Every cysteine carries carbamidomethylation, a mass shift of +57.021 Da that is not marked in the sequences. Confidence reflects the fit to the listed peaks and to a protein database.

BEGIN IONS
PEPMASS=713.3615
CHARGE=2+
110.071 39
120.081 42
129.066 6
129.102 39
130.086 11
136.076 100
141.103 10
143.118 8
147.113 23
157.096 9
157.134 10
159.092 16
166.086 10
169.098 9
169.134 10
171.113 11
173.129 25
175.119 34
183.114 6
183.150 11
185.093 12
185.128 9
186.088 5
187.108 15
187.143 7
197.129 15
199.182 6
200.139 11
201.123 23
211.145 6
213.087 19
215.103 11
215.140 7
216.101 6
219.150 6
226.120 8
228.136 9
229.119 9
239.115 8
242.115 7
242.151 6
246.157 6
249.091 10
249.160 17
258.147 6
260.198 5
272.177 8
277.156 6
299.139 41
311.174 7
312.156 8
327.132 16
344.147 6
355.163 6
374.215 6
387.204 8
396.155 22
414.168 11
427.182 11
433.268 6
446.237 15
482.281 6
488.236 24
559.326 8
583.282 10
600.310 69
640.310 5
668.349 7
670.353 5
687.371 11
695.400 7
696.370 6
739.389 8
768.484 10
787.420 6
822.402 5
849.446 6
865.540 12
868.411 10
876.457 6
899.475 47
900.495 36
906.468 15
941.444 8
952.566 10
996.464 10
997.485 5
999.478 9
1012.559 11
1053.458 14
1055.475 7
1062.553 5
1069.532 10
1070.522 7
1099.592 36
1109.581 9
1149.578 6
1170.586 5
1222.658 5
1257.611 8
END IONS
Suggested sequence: YYSLWIPEQAR (0.99)
Modified residues: none; Bond coverage: 7 of 10; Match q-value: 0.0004; Observed mass: 1424.708 Da; Order not fixed by the main ion series: W5-I6, P7-E8
Fragment assignments:
- y1, 175.119
- y2, 246.157
- y3, 374.215
- y5, 600.310
- y7, 899.475
- y8, 1012.559
- y9, 1099.592
- b2, 327.132
- b3, 414.168
- y5-NH3, 583.282
- y6-NH3, 696.370
- b3-H2O, 396.155
- a2, 299.139
- internal-PEQ, 355.163
- internal-SLW, 387.204
- imm(Y), 136.076
- imm(W), 159.092

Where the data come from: This one is from Homo sapiens. The study asks how the expression level of the dominant keratin 14 R125P mutation, which causes epidermolysis bullosa simplex, reshapes the adhesome and matrisome. Integrin adhesion complexes were isolated from isogenic human keratinocyte lines expressing defined ratios of wild-type and mutant K14 and quantified by label-free spectral-count proteomics. Sample details: material: integrin adhesion complexes from keratinocytes; time: 72 h culture; extract: DTBP-crosslinked integrin adhesion complex isolation, in-gel trypsin digestion. Peptides were produced with trypsin as the protease. MS/MS acquired on Q Exactive HF.